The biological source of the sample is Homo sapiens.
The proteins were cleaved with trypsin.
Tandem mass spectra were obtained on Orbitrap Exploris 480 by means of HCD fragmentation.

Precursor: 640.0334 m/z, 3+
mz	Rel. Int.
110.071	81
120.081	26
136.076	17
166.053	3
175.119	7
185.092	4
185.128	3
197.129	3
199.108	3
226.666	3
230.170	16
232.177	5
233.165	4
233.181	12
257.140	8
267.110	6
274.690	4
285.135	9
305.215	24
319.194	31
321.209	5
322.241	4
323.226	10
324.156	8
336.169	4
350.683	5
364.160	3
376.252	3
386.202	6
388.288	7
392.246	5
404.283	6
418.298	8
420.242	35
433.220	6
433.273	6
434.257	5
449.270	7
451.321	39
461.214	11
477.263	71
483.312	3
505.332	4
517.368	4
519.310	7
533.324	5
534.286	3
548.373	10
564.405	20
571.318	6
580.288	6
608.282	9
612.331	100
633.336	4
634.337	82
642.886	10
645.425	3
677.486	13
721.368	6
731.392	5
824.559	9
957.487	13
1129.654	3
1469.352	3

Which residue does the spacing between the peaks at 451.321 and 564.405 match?
A difference of 113.084 is observed; it matches leucine or isoleucine (L/I), residue mass 113.084.

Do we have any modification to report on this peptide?
Modified: yes (a TMTpro tag on the N-terminus and a TMTpro tag on K11).

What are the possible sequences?
[TMTpro]-DVDPPEHFILK[TMTpro] 0.99

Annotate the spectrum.
110.071 imm. H, 120.081 imm. F, 257.140 internal HF-CO, 267.110 internal EH, 285.135 internal HF, 305.215 intact tag, 324.156 internal PPE, 364.160 internal PEH, 392.246 a1, 420.242 b1, 451.321 y1, 461.214 internal PPEH, 519.310 b2, 564.405 y2, 608.282 internal PPEHF, 634.337 b3, 642.886 y8²⁺, 677.486 y3, 721.368 internal PPEHFI, 731.392 b4, 824.559 y4, 957.487 b6

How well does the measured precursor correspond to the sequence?
m/z (calc) = 640.0358; error = -3.8 ppm.

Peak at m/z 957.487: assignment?
The peak at m/z 957.487 is the ion b6, which here means the first 6 residues (DVDPPE), charge 1+.

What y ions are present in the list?
y1, y2, y3, y4 and y8.